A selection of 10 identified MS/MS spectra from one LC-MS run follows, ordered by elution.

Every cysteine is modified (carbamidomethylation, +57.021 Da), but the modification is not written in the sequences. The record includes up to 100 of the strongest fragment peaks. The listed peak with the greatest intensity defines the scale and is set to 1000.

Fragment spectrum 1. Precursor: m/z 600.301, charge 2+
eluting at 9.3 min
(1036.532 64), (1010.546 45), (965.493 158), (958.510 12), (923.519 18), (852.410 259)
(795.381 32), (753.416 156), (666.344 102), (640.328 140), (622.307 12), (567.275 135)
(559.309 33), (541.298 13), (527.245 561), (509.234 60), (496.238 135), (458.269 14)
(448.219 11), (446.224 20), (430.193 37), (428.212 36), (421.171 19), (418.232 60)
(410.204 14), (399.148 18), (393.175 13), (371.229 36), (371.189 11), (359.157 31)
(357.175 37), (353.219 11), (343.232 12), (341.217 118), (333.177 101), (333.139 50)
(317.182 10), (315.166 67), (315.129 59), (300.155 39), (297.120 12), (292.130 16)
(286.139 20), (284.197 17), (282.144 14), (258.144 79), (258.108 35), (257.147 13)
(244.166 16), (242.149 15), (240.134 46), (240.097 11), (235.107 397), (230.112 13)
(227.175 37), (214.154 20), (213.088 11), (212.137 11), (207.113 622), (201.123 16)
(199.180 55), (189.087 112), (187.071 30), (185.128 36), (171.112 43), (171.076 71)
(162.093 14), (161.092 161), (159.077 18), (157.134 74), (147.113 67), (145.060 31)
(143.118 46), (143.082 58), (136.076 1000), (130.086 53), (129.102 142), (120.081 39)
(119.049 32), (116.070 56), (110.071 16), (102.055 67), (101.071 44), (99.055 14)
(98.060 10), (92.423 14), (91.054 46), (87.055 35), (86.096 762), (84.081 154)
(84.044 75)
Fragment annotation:
- 147.113: y1 +K
- 333.177: y3 +GE
- 496.238: y4 +Y
- 567.275: y5 +A
- 666.344: y6 +V
- 795.381: y7 +E
- 852.410: y8 +G
- 965.493: y9 +L
- 1036.532: y10 +A
- 235.107: b2 +YA
- 129.102: y1-H2O
- 130.086: y1-NH3
- 258.144: y2-H2O
- 315.166: y3-H2O
- 207.113: a2
- 143.118: LG-CO internal
- 157.134: AL-CO internal
- 159.077: GE-CO internal
- 171.112: LG internal
- 185.128: AL internal
- 187.071: GE internal
- 242.149: ALG internal
- 282.144: LGE-H2O internal
- 286.139: GEV internal
- 292.130: AYG internal
- 300.155: LGE internal
- 357.175: GEVA internal
- 371.189: ALGE internal
- 421.171: AYGE internal
- 84.044: immonium E-H2O
- 84.081: immonium K-NH3
- 86.096: immonium L/I
- 102.055: immonium E
- 136.076: immonium Y
Candidate: YALGEVAYGEK
Est. probability: 99%
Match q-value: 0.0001; Order not shown by the fragments: G9-E10

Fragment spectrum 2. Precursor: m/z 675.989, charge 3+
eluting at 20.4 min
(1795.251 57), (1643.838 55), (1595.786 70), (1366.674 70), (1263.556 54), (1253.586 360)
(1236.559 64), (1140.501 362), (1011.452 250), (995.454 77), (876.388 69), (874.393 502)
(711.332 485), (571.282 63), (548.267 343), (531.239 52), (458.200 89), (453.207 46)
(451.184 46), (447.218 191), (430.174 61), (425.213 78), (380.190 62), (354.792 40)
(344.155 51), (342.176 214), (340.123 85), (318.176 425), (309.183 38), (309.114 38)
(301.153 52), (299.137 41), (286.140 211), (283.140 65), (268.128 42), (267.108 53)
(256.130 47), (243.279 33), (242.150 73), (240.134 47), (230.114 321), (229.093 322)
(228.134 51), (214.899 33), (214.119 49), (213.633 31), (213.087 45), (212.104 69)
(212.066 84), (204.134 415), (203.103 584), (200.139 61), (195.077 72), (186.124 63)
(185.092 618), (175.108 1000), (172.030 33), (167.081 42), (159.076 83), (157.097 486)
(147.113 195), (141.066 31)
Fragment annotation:
- 147.113: y1 +K
- 204.134: y2 +G
- 318.176: y3 +N
- 447.218: y4 +E
- 548.267: y5 +T
- 711.332: y6 +Y
- 874.393: y7 +Y
- 1011.452: y8 +H
- 1140.501: y9 +E
- 1253.586: y10 +I
- 1366.674: y11 +I
- 203.103: b2 +TT
- 186.124: y2-H2O
- 301.153: y3-NH3
- 531.239: y5-NH3
- 1236.559: y10-NH3
- 185.092: b2-H2O
- 286.140: b3-H2O
- 175.108: a2
- 200.139: NI-CO internal
- 212.104: TQ-H2O internal
- 228.134: NI internal
- 229.093: NN internal
- 230.114: TQ internal
- 267.108: EH internal
- 342.176: NNI internal
- 344.155: TQN internal
- 380.190: IEH internal
- 430.174: EHY internal
- 458.200: TQNN internal
Candidate: TTTQNNIIEHYYTENGK
Est. probability: 99%
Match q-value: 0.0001; Order not shown by the fragments: T3-N6

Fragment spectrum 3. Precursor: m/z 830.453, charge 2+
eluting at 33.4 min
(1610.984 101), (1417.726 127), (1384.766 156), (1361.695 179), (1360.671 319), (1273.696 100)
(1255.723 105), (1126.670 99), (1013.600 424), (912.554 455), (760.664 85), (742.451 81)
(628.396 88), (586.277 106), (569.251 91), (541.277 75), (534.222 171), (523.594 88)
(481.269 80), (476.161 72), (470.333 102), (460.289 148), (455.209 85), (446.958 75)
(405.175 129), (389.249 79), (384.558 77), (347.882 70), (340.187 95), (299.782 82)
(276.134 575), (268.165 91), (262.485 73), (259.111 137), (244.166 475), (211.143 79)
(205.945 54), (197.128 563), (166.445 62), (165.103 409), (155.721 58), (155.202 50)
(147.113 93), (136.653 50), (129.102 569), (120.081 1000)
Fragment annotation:
- 147.113: y1 +K
- 389.249: y3 +NK
- 460.289: y4 +A
- 912.554: y8
- 1013.600: y9 +T
- 1126.670: y10 +I
- 1255.723: y11 +E
- 1384.766: y12 +E
- 276.134: b2 +FQ
- 405.175: b3 +E
- 534.222: b4 +E
- 129.102: y1-H2O
- 259.111: b2-NH3
- 211.143: PI internal
- 340.187: PIE internal
- 120.081: immonium F
Candidate: FQEEITPIEIANKK
Est. probability: 99%
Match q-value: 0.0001; Order not shown by the fragments: F1-Q2, P7-I10, N12-K13

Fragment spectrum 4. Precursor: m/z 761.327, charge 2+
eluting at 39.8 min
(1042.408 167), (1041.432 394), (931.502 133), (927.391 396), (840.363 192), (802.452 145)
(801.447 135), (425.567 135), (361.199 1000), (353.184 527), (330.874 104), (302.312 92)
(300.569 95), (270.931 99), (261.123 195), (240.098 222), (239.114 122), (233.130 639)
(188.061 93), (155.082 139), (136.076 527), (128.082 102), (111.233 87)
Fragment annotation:
- 361.199: y2 +WR
- 840.363: y6
- 927.391: y7 +S
- 1041.432: y8 +N
- 155.082: GP internal
- 233.130: PY-CO internal
- 261.123: PY internal
- 136.076: immonium Y
Candidate: YGPYNSNYSDWR
Est. probability: 90%
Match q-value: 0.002; Order not shown by the fragments: Y1-Y4, N7-D10, W11-R12

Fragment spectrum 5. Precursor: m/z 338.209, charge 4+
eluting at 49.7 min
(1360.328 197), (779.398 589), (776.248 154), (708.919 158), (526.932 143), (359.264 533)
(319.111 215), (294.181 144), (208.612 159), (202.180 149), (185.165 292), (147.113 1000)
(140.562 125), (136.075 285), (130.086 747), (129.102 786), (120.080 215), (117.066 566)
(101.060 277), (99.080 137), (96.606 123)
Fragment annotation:
- 147.113: y1 +K
- 359.264: y3 +LV
- 779.398: b7
- 129.102: y1-H2O
- 130.086: y1-NH3
Candidate: KHLEVGDIVLVK
Est. probability: 90%
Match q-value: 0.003; Order not shown by the fragments: K1-D7, I8-V9, L10-V11

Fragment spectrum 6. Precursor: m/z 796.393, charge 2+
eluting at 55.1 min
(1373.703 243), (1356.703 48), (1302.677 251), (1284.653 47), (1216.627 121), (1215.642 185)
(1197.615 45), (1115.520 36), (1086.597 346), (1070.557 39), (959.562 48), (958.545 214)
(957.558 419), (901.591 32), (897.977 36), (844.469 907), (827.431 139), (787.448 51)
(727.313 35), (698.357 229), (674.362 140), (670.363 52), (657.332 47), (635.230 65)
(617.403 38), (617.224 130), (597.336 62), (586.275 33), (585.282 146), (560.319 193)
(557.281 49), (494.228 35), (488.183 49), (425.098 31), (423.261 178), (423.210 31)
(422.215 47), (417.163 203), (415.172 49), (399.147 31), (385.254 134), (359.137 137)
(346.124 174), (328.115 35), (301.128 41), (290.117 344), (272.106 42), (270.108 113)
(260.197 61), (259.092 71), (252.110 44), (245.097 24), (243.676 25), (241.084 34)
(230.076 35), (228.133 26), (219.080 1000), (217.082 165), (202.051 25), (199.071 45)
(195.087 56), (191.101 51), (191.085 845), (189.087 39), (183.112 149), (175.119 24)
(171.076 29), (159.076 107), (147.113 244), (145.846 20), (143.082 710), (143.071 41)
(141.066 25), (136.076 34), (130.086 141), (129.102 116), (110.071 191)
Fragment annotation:
- 147.113: y1 +K
- 260.197: y2 +L
- 423.261: y3 +Y
- 560.319: y4 +H
- 674.362: y5 +N
- 787.448: y6 +L
- 844.469: y7 +G
- 957.558: y8 +I
- 1086.597: y9 +E
- 1215.642: y10 +E
- 1302.677: y11 +S
- 1373.703: y12 +A
- 219.080: b2 +SM
- 290.117: b3 +A
- 635.230: b6 +SEE
- 129.102: y1-H2O
- 130.086: y1-NH3
- 657.332: y5-NH3
- 827.431: y7-NH3
- 1197.615: y10-H2O
- 1284.653: y11-H2O
- 272.106: b3-H2O
- 359.137: b4-H2O
- 488.183: b5-H2O
- 617.224: b6-H2O
- 191.085: a2
- 141.066: AS-H2O internal
- 159.076: AS internal
- 189.087: SE-CO internal
- 199.071: SE-H2O internal
- 217.082: SE internal
- 228.133: LN internal
- 241.084: EE-H2O internal
- 252.110: NH internal
- 259.092: EE internal
- 301.128: HY internal
- 328.115: SEE-H2O internal
- 346.124: SEE internal
- 415.172: NHY internal
- 417.163: ASEE internal
- 422.215: GLNH internal
- 110.071: immonium H
- 136.076: immonium Y
Candidate: SMASEEIGLNHYLK
Est. probability: 99%
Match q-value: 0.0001; Order not shown by the fragments: S1-M2

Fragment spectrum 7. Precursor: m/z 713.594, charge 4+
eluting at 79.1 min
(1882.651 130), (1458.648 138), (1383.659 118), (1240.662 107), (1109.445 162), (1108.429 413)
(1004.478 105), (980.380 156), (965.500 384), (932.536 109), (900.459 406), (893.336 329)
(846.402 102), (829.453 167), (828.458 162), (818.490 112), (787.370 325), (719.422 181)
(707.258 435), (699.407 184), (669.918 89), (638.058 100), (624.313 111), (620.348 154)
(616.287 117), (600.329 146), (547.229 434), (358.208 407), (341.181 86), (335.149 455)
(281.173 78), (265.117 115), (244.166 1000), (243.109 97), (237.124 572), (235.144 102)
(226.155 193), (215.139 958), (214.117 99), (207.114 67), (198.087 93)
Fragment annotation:
- 244.166: y2 +PK
- 358.208: y3 +N
- 600.329: y5 +LE
- 699.407: y6 +V
- 828.458: y7 +E
- 965.500: y8 +H
- 215.139: b2 +TL
- 226.155: y2-H2O
- 341.181: y3-NH3
Candidate: TLTYQNHTYSFLSDNTHEVLENPK
Est. probability: 90%
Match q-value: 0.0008; Order not shown by the fragments: T1-L2, T3-T16, L20-E21, P23-K24

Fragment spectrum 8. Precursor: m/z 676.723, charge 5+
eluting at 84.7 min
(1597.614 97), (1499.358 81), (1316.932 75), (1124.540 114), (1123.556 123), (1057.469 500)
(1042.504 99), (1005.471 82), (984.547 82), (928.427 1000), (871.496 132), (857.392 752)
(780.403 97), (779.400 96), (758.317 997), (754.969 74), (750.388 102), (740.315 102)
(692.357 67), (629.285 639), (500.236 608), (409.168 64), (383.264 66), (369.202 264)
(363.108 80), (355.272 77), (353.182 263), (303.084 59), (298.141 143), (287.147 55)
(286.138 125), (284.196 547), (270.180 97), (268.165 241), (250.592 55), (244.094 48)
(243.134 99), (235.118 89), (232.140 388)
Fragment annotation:
- 232.140: y2 +GR
- 369.202: y3 +H
- 500.236: y4 +M
- 629.285: y5 +E
- 758.317: y6 +E
- 857.392: y7 +V
- 928.427: y8 +A
- 1057.469: y9 +E
- 284.196: b3 +IIG
- 383.264: b4 +V
- 740.315: y6-H2O
- 355.272: a4
- 235.118: PH internal
- 243.134: LE internal
- 270.180: IGV internal
- 286.138: GVE internal
Candidate: IIGVETGGCPHTAIREDASMNLEAVEEMHGR
Est. probability: 90%
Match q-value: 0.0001; Order not shown by the fragments: I1-G3, E5-L22, G30-R31

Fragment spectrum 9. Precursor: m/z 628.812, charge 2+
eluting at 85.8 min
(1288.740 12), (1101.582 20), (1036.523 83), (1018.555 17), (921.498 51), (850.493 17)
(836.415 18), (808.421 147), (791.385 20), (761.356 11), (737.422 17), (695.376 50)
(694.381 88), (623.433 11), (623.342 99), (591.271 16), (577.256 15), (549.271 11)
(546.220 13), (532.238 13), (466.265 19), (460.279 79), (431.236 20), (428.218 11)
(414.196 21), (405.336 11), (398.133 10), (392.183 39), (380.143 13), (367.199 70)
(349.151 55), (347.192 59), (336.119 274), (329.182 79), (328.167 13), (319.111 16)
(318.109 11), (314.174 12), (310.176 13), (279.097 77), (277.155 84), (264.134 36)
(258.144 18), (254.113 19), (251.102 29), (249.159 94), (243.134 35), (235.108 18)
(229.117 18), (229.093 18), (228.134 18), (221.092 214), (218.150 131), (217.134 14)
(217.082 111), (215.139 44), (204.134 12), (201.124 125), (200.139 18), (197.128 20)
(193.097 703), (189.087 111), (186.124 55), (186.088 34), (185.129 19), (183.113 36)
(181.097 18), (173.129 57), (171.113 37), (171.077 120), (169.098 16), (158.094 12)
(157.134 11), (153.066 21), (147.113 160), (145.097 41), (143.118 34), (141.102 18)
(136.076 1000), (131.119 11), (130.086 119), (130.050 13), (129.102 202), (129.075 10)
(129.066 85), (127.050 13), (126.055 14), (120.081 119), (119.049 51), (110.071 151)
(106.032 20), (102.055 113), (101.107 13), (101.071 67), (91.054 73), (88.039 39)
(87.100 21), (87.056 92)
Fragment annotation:
- 147.113: y1 +K
- 218.150: y2 +A
- 347.192: y3 +E
- 460.279: y4 +L
- 623.342: y5 +Y
- 694.381: y6 +A
- 808.421: y7 +N
- 921.498: y8 +L
- 1036.523: y9 +D
- 221.092: b2 +GY
- 336.119: b3 +D
- 129.102: y1-H2O
- 130.086: y1-NH3
- 200.139: y2-H2O
- 201.124: y2-NH3
- 329.182: y3-H2O
- 791.385: y7-NH3
- 318.109: b3-H2O
- 546.220: b5-NH3
- 193.097: a2
- 158.094: NA-CO internal
- 186.088: NA internal
- 215.139: LE-CO internal
- 228.134: LN internal
- 229.117: DL internal
- 235.108: AY internal
- 243.134: LE internal
- 249.159: YL-CO internal
- 251.102: YD-CO internal
- 277.155: YL internal
- 279.097: YD internal
- 314.174: LEA internal
- 349.151: NAY internal
- 392.183: YDL internal
- 414.196: DLNA internal
- 87.056: immonium N
- 88.039: immonium D
- 101.107: immonium K
- 102.055: immonium E
- 136.076: immonium Y
Candidate: GYDLNAYLEAK
Est. probability: 99%
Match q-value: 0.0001; Order not shown by the fragments: G1-Y2

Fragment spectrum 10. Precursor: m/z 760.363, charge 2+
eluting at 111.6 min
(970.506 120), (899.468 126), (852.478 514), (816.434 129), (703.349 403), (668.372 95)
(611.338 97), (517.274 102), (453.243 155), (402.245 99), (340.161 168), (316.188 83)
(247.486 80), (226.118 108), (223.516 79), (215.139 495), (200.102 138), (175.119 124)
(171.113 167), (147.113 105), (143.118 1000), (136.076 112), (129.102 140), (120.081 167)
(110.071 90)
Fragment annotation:
- 175.119: y1 +R
- 402.245: y3 +LN
- 517.274: y4 +D
- 703.349: y5 +W
- 816.434: y6 +L
- 171.113: b2 +GI
- 899.468: y7-CH4SO
- 970.506: y8-CH4SO
- 143.118: a2
Candidate: GIEGEAM(+15.99)LWDLNR
Est. probability: 99%
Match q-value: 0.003; Order not shown by the fragments: G1-I2, E3-M7, L11-N12

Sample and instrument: The sample: organism: Helicobacter pylori. Protease for the digest: trypsin.